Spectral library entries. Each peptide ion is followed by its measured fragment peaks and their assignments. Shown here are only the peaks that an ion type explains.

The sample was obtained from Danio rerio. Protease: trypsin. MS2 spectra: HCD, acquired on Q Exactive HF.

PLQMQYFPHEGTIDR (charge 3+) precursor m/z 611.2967
175.119	28.3% <y1>
183.149	69.7% <a2>
211.144	31.7% <b2>
235.118	9.9% <internal PH>
242.149	14.6% <internal LQ>
260.105	14.7% <internal QM>
292.127	7.6% <internal QY>
339.203	30.4% <b3>
414.204	18.8% <y7++>
462.729	38.1% <y8++>
536.263	9.8% <y9++>
561.296	33.4% <y5>
598.297	14.9% <b5>
605.299	24.9% <precursor-H2O+++>
672.819	6.6% <y11-H2O++>
673.315	23.0% <y6-NH3>
690.344	35.1% <y6>
747.346	15.7% <y12++>
761.362	14.6% <b6>
802.360	14.7% <y13-H2O++>
802.866	28.3% <y13-NH3++>
811.376	16.4% <y13++>
827.401	21.3% <y7>
924.454	100.0% <y8>
1071.517	26.5% <y9>
1234.585	17.9% <y10>
Posterior probability: 0.99

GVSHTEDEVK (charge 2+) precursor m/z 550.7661
147.113	100.0% <y1>
157.097	27.0% <b2>
225.098	44.0% <internal SH>
228.172	12.8% <y2-H2O>
244.130	10.1% <b3>
246.181	96.5% <y2>
353.194	13.3% <a4>
357.214	23.2% <y3-H2O>
363.176	17.2% <b4-H2O>
375.224	16.4% <y3>
381.186	20.8% <b4>
420.200	26.1% <y7-H2O++>
429.202	73.3% <y7++>
463.713	68.4% <y8-H2O++>
472.718	87.2% <y8++>
482.234	13.8% <b5>
490.255	17.4% <y4>
541.759	63.3% <precursor-H2O++>
619.290	19.8% <y5>
720.342	99.5% <y6>
726.304	40.8% <b7>
837.340	32.0% <b8-H2O>
839.388	11.5% <y7-H2O>
855.349	85.2% <b8>
857.402	27.8% <y7>
936.403	11.8% <b9-H2O>
944.429	68.8% <y8>
954.414	19.9% <b9>
Posterior probability: 0.99

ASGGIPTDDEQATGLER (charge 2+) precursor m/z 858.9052
159.077	1.8% <b2>
171.113	2.3% <internal GI>
175.119	2.8% <y1>
198.088	2.3% <b3-H2O>
199.108	2.5% <internal PT>
202.082	2.6% <internal SGG>
245.125	3.3% <a4>
255.109	1.9% <b4-H2O>
273.119	27.9% <b4>
304.162	1.6% <y2>
315.166	6.2% <internal SGGI>
358.209	39.9% <a5>
368.193	10.9% <b5-H2O>
386.204	17.1% <b5>
429.163	4.5% <internal PTDD>
474.267	5.3% <y4>
575.317	5.1% <y5>
646.355	4.5% <y6>
657.297	2.2% <y12-H2O++>
657.798	4.6% <y12-NH3++>
666.308	57.6% <y12++>
722.845	2.2% <y13++>
774.407	5.4% <y7>
903.457	6.2% <y8>
1018.477	4.6% <y9>
1133.507	7.5% <y10>
1234.554	5.9% <y11>
1313.588	3.6% <y12-H2O>
1331.608	100.0% <y12>
Posterior probability: 0.99

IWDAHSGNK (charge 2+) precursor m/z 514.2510
147.113	5.2% <y1>
159.092	18.2% <W immonium>
272.175	31.9% <a2>
300.171	17.3% <b2>
318.175	4.3% <y3>
324.130	6.3% <internal DAH>
364.670	3.5% <y7++>
387.197	3.2% <a3>
405.208	21.8% <y4>
411.164	6.6% <internal DAHS>
415.197	6.4% <b3>
448.706	3.5% <y8-H2O++>
449.197	22.0% <y8-NH3++>
457.710	26.4% <y8++>
524.261	3.5% <y5-H2O>
542.270	16.2% <y5>
595.295	5.1% <y6-H2O>
596.285	3.1% <y6-NH3>
613.304	33.1% <y6>
710.320	11.4% <b6>
711.313	12.1% <y7-NH3>
728.331	100.0% <y7>
896.399	4.7% <y8-H2O>
914.408	50.0% <y8>
Posterior probability: 0.99

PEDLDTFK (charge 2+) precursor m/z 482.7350
147.113	48.1% <y1>
199.108	77.5% <a2>
227.103	38.0% <b2>
294.181	32.6% <y2>
342.131	41.2% <b3>
395.229	50.1% <y3>
510.258	15.5% <y4>
570.244	29.1% <b5>
623.342	22.9% <y5>
738.369	100.0% <y6>
849.394	18.1% <y7-H2O>
867.407	96.3% <y7>
Posterior probability: 0.98